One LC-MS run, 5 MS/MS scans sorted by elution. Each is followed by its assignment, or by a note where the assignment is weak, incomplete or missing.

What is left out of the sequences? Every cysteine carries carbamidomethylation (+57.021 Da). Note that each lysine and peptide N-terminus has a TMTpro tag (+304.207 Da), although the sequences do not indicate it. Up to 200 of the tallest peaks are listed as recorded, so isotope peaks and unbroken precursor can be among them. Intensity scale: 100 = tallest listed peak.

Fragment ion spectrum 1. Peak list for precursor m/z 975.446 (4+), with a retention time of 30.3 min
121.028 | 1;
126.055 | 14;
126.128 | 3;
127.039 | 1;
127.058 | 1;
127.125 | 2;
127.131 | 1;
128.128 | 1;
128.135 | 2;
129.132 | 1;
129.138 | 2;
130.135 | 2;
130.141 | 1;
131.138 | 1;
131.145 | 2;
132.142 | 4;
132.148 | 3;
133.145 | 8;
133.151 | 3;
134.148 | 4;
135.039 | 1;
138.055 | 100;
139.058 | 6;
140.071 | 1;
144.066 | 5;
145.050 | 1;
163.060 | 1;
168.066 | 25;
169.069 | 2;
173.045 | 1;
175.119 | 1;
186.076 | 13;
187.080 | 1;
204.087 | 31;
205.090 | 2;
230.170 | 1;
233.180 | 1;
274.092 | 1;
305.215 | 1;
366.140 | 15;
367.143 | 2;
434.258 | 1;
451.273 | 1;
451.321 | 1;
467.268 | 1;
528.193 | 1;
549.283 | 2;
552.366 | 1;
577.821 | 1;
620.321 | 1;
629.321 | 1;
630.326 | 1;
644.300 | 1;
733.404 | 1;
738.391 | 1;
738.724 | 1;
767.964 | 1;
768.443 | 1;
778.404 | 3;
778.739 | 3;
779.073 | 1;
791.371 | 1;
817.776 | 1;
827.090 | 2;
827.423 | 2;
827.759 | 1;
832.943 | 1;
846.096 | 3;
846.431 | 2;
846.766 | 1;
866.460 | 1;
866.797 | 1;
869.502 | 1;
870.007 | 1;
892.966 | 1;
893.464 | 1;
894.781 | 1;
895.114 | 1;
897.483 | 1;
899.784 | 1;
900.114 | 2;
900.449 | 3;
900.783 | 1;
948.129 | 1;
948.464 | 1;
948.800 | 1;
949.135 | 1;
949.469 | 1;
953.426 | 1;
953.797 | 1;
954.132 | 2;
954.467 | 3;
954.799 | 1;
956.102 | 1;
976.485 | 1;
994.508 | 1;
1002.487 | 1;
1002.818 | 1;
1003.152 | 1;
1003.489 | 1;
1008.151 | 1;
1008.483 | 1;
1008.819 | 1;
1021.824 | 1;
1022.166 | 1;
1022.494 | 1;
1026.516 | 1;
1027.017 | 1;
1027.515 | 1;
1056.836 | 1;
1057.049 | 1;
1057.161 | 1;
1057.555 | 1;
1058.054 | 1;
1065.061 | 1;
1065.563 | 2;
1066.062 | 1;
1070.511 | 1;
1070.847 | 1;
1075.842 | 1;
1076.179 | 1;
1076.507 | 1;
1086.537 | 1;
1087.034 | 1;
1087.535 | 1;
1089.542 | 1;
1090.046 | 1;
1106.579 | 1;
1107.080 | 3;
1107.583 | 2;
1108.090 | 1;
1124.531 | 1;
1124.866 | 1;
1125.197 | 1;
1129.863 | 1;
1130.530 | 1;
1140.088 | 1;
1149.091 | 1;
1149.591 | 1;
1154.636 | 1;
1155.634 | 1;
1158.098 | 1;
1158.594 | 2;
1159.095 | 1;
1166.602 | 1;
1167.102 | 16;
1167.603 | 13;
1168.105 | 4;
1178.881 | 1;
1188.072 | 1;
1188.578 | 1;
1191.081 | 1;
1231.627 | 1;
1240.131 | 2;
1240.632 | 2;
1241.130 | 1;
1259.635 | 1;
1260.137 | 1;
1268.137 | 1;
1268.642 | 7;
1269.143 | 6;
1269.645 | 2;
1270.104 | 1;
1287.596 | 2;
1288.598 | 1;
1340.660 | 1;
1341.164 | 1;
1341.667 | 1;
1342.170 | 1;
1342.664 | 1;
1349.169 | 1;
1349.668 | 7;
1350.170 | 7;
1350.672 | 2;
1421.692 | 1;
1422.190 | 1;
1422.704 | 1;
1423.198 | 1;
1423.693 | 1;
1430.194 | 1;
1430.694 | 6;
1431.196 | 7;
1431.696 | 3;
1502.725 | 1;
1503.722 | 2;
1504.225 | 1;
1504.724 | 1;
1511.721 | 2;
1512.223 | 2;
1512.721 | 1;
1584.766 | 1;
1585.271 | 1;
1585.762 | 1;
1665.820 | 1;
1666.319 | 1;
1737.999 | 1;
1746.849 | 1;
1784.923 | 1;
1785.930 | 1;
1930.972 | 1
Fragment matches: -
Candidate sequences: unknown
Observed mass: 3897.755 Da

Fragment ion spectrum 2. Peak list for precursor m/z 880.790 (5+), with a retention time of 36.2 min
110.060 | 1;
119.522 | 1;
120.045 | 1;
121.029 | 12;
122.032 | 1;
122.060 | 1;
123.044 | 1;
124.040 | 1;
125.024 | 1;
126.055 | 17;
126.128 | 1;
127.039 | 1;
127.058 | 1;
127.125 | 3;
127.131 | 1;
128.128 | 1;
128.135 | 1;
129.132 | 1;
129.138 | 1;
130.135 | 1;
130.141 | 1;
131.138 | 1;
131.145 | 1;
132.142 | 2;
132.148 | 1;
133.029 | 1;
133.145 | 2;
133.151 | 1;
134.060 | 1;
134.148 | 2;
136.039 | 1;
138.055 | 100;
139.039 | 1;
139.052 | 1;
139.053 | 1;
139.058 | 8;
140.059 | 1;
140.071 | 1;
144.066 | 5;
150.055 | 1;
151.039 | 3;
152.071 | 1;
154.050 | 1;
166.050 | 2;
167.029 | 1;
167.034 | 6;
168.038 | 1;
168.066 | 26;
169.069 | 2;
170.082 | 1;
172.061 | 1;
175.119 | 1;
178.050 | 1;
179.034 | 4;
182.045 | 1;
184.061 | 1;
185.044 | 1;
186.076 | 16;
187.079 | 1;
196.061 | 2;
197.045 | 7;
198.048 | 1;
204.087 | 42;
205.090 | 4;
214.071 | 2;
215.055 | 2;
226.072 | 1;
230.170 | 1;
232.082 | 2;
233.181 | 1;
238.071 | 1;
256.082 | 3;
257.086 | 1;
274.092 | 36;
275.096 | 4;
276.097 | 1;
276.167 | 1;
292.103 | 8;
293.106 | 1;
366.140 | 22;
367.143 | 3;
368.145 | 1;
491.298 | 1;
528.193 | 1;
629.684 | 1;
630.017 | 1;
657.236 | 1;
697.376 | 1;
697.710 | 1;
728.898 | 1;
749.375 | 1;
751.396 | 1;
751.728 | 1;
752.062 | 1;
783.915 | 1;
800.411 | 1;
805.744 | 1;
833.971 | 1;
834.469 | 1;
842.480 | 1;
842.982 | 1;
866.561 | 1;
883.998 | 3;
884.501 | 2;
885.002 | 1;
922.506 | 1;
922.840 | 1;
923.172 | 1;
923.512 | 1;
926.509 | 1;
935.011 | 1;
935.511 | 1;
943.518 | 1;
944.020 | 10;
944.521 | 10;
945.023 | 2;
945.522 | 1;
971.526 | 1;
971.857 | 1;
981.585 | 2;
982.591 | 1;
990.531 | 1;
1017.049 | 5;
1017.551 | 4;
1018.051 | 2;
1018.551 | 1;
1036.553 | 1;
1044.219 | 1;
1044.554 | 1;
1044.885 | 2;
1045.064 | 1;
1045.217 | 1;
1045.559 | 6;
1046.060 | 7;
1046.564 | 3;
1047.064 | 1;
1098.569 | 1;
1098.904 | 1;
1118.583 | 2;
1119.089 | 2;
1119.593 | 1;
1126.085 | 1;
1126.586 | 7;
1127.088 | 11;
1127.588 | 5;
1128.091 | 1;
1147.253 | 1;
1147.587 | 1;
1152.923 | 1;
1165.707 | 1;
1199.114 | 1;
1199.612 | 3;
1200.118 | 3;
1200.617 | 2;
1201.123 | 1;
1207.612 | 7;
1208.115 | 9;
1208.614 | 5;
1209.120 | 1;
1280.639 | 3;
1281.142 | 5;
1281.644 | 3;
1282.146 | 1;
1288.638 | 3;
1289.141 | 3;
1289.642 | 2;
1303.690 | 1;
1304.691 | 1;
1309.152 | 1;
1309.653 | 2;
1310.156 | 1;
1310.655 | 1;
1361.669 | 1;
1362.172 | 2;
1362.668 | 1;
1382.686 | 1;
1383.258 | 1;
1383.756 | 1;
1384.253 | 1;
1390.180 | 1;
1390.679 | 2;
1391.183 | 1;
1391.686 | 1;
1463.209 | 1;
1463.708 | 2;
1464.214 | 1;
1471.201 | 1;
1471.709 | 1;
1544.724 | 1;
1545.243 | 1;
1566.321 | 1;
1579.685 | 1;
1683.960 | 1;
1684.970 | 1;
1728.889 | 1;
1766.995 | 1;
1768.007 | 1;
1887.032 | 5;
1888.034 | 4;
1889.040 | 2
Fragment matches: 138.055: HexNAc fragment oxonium; 204.087: HexNAc oxonium; 274.092: NeuAc-H2O oxonium; 168.066: HexNAc-2H2O oxonium; 366.140: HexHexNAc oxonium; 186.076: HexNAc-H2O oxonium; 1127.088: Y3++ M+1; 944.521: Y1++ M+1; 944.020: Y1++; 1208.115: Y4++ M+1; 292.103: NeuAc oxonium; 1046.060: Y2++ M+1; 1207.612: Y4++; 1126.586: Y3++; 1045.559: Y2++; 144.066: HexNAc fragment oxonium; 1887.032: Y1; 1208.614: Y4++ M+2; 1127.588: Y3++ M+2; 1017.049: Y1+Fuc++; 1017.551: Y1+Fuc++ M+1; 1888.034: Y1 M+1; 275.096: NeuAc-H2O oxonium M+1; 205.090: HexNAc oxonium M+1; 1046.564: Y2++ M+2; 1289.141: Y5++ M+1; 367.143: HexHexNAc oxonium M+1; 127.125: tag reporter; 1288.638: Y5++; 169.069: HexNAc-2H2O oxonium M+1; 945.023: Y1++ M+2; 1119.089: Y2+Fuc++ M+1; 981.585: b3; 134.148: tag reporter; 1018.051: Y1+Fuc++ M+2; 1289.642: Y5++ M+2; 132.142: tag reporter; 133.145: tag reporter; 1118.583: Y2+Fuc++; 1889.040: Y1 M+2; 131.145: tag reporter; 133.151: tag reporter; 132.148: tag reporter; 187.079: HexNAc-H2O oxonium M+1; 129.132: tag reporter; 130.135: tag reporter; 128.128: tag reporter; 1209.120: Y4++ M+3; 129.138: tag reporter; 126.128: tag reporter; 131.138: tag reporter; 1119.593: Y2+Fuc++ M+2; 276.167: y2; 128.135: tag reporter; 1128.091: Y3++ M+3; 127.131: tag reporter; 130.141: tag reporter; 293.106: NeuAc oxonium M+1; 945.522: Y1++ M+3; 982.591: b3 M+1; 276.097: NeuAc-H2O oxonium M+2; 368.145: HexHexNAc oxonium M+2; 1018.551: Y1+Fuc++ M+3; 1047.064: Y2++ M+3
Candidate sequences:
1. KEDALN[Glycan:HexNAc5Hex6Fuc1NeuAc2]ETR, 0.90
Calculated monoisotopic mass: 4398.9074 Da
Cleavages seen: 2 of 8
Protein's organism: Homo sapiens
Observed mass: 4398.914 Da

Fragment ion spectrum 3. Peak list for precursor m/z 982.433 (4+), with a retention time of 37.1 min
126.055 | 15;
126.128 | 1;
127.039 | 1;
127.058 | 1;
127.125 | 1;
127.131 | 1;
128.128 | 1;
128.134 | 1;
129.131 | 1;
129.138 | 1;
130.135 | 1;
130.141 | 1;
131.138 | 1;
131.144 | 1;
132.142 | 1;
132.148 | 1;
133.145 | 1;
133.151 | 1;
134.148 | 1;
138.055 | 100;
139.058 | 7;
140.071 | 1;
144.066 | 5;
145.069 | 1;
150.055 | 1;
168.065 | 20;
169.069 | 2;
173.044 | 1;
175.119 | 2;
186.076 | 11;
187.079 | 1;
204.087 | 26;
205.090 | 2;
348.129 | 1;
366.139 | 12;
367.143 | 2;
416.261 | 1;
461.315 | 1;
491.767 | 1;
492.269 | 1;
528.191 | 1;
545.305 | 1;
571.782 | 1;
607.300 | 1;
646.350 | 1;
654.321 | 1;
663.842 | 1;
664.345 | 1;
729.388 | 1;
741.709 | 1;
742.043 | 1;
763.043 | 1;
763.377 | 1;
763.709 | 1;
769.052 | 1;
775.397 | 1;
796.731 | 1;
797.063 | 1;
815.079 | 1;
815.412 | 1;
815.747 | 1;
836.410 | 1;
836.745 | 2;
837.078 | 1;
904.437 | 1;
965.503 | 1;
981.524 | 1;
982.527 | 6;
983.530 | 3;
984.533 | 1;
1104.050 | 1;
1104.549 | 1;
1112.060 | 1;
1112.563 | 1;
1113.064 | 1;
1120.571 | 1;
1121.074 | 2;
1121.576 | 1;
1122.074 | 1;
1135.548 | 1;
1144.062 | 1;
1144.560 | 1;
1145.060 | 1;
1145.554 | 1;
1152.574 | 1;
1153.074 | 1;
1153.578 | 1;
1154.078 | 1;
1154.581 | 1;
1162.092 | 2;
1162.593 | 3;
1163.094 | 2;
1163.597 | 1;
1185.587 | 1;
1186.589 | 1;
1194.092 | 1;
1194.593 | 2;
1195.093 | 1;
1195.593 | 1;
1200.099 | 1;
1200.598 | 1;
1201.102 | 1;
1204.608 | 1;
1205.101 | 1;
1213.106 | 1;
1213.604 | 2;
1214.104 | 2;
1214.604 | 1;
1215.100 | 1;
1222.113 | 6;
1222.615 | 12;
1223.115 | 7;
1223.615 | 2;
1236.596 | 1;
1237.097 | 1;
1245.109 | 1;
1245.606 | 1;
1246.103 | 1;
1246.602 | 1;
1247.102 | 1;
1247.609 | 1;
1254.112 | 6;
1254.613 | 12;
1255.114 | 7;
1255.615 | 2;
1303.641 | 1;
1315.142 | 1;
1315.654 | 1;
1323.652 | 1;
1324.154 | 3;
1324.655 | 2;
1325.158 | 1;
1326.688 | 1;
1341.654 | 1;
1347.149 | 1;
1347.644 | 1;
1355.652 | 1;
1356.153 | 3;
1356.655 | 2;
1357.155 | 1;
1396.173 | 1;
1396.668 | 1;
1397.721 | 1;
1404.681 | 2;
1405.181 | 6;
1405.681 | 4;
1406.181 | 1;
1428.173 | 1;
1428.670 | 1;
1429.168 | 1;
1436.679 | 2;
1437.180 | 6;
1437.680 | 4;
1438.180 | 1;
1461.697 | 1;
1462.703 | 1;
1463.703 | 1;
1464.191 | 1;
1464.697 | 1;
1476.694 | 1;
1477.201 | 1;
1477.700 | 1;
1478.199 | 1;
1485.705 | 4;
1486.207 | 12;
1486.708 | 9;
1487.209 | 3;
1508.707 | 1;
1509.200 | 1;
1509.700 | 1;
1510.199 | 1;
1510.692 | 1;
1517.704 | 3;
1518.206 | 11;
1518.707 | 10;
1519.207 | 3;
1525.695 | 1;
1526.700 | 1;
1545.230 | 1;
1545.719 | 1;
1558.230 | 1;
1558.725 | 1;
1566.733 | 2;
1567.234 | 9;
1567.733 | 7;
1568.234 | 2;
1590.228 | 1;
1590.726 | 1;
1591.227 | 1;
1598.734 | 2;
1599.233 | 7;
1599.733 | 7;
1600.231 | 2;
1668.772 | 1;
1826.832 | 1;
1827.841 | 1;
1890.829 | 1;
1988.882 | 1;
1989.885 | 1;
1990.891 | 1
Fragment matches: -
Candidate sequences: none found
Observed mass: 3925.703 Da

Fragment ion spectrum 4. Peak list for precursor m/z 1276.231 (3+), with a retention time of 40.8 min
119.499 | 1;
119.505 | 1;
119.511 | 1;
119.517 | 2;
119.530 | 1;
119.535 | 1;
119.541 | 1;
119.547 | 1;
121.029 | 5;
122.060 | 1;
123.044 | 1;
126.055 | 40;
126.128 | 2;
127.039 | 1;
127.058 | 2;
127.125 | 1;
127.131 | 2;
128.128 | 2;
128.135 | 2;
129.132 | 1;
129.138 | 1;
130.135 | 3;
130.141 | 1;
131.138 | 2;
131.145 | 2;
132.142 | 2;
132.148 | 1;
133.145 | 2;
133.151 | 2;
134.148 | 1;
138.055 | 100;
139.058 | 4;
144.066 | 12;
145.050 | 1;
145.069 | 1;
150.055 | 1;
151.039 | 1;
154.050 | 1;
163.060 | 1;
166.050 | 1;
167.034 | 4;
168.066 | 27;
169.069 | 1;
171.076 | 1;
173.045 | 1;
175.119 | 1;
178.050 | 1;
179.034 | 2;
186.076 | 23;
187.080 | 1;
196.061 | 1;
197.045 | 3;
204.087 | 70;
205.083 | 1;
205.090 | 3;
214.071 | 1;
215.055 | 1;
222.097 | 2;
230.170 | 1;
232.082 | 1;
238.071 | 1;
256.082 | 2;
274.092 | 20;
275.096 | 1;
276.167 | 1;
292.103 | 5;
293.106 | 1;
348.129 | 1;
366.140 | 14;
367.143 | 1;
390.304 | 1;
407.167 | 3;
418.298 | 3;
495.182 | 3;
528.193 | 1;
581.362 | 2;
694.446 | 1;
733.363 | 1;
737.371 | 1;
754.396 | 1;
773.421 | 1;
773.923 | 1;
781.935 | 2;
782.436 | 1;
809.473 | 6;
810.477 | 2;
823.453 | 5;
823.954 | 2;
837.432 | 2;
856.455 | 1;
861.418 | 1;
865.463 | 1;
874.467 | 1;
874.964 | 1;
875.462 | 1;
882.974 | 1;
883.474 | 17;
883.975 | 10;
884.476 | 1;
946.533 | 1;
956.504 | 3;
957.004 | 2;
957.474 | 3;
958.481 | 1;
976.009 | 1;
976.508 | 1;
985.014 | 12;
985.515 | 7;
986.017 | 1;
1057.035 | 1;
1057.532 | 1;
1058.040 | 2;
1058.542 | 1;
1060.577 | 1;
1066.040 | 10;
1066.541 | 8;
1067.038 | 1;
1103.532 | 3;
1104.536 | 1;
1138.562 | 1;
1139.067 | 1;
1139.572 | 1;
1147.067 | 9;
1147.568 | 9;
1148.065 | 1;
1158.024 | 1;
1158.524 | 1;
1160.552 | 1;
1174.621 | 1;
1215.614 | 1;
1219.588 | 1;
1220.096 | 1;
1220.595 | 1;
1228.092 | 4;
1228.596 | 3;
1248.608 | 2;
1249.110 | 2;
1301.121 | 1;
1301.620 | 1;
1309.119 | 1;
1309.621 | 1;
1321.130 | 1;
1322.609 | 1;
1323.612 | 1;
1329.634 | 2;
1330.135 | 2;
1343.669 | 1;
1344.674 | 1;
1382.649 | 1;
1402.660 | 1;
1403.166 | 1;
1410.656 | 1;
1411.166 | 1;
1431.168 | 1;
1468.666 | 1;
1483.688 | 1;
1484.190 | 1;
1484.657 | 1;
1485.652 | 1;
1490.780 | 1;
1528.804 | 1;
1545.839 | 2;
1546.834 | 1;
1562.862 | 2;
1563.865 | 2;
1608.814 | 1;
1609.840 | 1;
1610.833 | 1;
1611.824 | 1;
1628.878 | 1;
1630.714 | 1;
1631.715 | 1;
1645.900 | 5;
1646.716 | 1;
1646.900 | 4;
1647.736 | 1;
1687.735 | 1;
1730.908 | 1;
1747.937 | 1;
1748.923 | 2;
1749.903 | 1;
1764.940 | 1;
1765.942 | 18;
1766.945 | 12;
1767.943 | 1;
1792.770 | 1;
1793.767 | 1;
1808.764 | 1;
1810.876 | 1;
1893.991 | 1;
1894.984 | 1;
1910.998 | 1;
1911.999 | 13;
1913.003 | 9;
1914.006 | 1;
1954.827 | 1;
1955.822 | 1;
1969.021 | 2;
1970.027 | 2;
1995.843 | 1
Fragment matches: 138.055: HexNAc fragment oxonium; 204.087: HexNAc oxonium; 168.066: HexNAc-2H2O oxonium; 186.076: HexNAc-H2O oxonium; 274.092: NeuAc-H2O oxonium; 1765.942: Y1; 883.474: Y1++; 366.140: HexHexNAc oxonium; 1911.999: Y1+Fuc; 985.014: Y2++; 1766.945: Y1 M+1; 144.066: HexNAc fragment oxonium; 883.975: Y1++ M+1; 1066.040: Y3++; 1147.067: Y4++; 1147.568: Y4++ M+1; 1913.003: Y1+Fuc M+1; 1066.541: Y3++ M+1; 985.515: Y2++ M+1; 809.473: b4; 292.103: NeuAc oxonium; 139.058: HexNAc fragment oxonium M+1; 1228.092: Y5++; 205.090: HexNAc oxonium M+1; 1228.596: Y5++ M+1; 956.504: Y1+Fuc++; 130.135: tag reporter; 418.298: b1; 1562.862: Y0; 128.135: tag reporter; 1969.021: Y2; 127.131: tag reporter; 133.151: tag reporter; 957.004: Y1+Fuc++ M+1; 132.142: tag reporter; 128.128: tag reporter; 1058.040: Y2+Fuc++; 126.128: tag reporter; 131.145: tag reporter; 1970.027: Y2 M+1; 133.145: tag reporter; 131.138: tag reporter; 581.362: b2; 781.935: Y0++; 810.477: b4 M+1; 1563.865: Y0 M+1; 129.138: tag reporter; 1058.542: Y2+Fuc++ M+1; 275.096: NeuAc-H2O oxonium M+1; 127.125: tag reporter; 1148.065: Y4++ M+2; 187.080: HexNAc-H2O oxonium M+1; 169.069: HexNAc-2H2O oxonium M+1; 134.148: tag reporter; 367.143: HexHexNAc oxonium M+1; 528.193: Hex2HexNAc oxonium; 129.132: tag reporter; 986.017: Y2++ M+2; 1767.943: Y1 M+2; 1067.038: Y3++ M+2; 1914.006: Y1+Fuc M+2; 132.148: tag reporter; 130.141: tag reporter; 782.436: Y0++ M+1; 884.476: Y1++ M+2; 293.106: NeuAc oxonium M+1; 145.069: HexNAc fragment oxonium M+1
Candidate sequences:
1. LYLDHNN[Glycan:HexNAc5Hex5Fuc1NeuAc1]LTR picked at isotope +1, 0.90
Calculated monoisotopic mass: 3824.6680 Da
Cleavages seen: 3 of 9
Protein's organism: Homo sapiens
Observed mass: 3825.671 Da (M+1 peak)

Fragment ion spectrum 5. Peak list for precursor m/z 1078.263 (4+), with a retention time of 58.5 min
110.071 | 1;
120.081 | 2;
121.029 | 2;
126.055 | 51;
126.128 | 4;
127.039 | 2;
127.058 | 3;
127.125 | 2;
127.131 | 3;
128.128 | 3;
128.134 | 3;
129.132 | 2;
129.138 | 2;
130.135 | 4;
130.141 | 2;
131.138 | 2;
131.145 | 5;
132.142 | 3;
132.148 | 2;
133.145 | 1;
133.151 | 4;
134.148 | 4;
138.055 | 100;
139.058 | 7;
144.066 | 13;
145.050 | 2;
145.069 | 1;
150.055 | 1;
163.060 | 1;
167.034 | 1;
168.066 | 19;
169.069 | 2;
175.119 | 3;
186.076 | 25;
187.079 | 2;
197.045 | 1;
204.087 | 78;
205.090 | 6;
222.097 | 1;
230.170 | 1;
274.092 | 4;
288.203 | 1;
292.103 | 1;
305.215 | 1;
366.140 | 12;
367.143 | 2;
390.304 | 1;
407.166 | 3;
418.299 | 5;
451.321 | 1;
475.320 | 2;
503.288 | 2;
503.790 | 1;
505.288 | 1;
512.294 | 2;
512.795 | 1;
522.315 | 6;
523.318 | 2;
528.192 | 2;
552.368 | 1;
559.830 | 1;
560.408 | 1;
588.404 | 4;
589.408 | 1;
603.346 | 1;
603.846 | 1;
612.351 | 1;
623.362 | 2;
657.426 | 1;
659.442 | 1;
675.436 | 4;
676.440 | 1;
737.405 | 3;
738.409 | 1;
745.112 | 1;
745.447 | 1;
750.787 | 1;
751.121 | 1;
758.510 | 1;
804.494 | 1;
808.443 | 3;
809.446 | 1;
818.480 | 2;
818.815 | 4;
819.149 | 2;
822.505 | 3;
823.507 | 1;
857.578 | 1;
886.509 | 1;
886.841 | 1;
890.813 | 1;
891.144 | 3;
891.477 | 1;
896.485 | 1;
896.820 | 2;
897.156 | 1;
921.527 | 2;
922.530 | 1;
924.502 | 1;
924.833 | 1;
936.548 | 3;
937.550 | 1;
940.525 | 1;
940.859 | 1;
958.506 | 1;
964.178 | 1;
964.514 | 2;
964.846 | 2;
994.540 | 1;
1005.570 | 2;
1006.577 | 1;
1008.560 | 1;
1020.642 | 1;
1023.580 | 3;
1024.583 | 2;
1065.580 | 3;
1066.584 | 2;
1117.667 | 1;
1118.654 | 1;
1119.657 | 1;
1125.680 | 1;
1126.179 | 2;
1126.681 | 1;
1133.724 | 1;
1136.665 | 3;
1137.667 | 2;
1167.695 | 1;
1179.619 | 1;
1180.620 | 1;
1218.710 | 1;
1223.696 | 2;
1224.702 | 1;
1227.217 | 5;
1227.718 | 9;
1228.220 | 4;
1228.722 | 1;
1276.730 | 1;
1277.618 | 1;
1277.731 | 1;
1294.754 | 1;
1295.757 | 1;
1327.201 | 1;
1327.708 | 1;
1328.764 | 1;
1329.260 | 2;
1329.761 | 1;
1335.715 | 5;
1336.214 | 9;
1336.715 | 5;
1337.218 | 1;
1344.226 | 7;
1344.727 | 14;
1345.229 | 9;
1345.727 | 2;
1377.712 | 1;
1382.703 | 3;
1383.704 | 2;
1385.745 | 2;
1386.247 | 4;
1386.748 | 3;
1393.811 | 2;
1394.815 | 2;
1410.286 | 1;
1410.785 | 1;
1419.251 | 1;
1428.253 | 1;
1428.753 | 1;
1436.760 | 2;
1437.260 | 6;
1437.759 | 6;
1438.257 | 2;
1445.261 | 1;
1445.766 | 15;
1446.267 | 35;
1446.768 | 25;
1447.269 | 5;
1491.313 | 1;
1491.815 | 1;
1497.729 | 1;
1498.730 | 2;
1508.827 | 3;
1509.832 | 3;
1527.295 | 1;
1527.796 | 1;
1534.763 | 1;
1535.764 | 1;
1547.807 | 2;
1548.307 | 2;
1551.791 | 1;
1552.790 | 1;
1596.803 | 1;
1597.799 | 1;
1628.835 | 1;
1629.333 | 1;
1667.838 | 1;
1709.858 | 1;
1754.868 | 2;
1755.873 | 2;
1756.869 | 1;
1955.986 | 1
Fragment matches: 138.055: HexNAc fragment oxonium; 204.087: HexNAc oxonium; 1446.267: Y1++ M+1; 186.076: HexNAc-H2O oxonium; 1446.768: Y1++ M+2; 168.066: HexNAc-2H2O oxonium; 1445.766: Y1++; 1344.727: Y0++ M+1; 144.066: HexNAc fragment oxonium; 366.140: HexHexNAc oxonium; 1345.229: Y0++ M+2; 1344.226: Y0++; 139.058: HexNAc fragment oxonium M+1; 522.315: y4; 205.090: HexNAc oxonium M+1; 1447.269: Y1++ M+3; 131.145: tag reporter; 418.299: b1; 675.436: b4; 126.128: tag reporter; 588.404: b3; 133.151: tag reporter; 134.148: tag reporter; 130.135: tag reporter; 128.128: tag reporter; 1508.827: b12; 808.443: y7; 127.131: tag reporter; 1023.580: b7; 132.142: tag reporter; 1136.665: b8; 737.405: y6; 936.548: b6; 1065.580: y10; 175.119: y1; 1509.832: b12 M+1; 128.134: tag reporter; 822.505: b5; 132.148: tag reporter; 623.362: y5; 129.138: tag reporter; 1393.811: b11; 130.141: tag reporter; 921.527: y8; 1005.570: b7-H2O; 1137.667: b8 M+1; 127.125: tag reporter; 131.138: tag reporter; 475.320: b2; 187.079: HexNAc-H2O oxonium M+1; 1024.583: b7 M+1; 367.143: HexHexNAc oxonium M+1; 120.081: Imm-F; 1223.696: b9; 169.069: HexNAc-2H2O oxonium M+1; 528.192: Hex2HexNAc oxonium; 523.318: y4 M+1; 1066.584: y10 M+1; 129.132: tag reporter; 1345.727: Y0++ M+3; 1394.815: b11 M+1; 809.446: y7 M+1; 1118.654: b8-H2O; 1008.560: y9; 937.550: b6 M+1; 1179.619: y11; 589.408: b3 M+1; 288.203: y2; 1006.577: b7-H2O M+1; 1276.730: b10-H2O; 1224.702: b9 M+1; 738.409: y6 M+1; 676.440: b4 M+1; 305.215: whole tag; 823.507: b5 M+1; 922.530: y8 M+1; 1180.620: y11 M+1; 1119.657: b8-H2O M+1; 133.145: tag reporter; 145.069: HexNAc fragment oxonium M+1; 1277.731: b10-H2O M+1
Candidate sequences:
1. LGLSFNSISAVDN[Glycan:HexNAc4Hex5]GSLANTPHLR, 0.90
Calculated monoisotopic mass: 4309.0179 Da
Cleavages seen: 20 of 22
Protein's organism: Homo sapiens
Observed mass: 4309.023 Da

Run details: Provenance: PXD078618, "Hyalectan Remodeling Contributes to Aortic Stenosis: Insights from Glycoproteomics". The sample was taken from Homo sapiens. Sample details: material: aortic valve leaflet; extract: guanidine HCl extract, glycopeptide enriched (HILIC-Z); multiplexed groups: control valve, noncalcified and calcified regions of diseased valve, pooled reference. Proteolysis was carried out with trypsin. MS/MS on Orbitrap Ascend, fragmentation by HCD.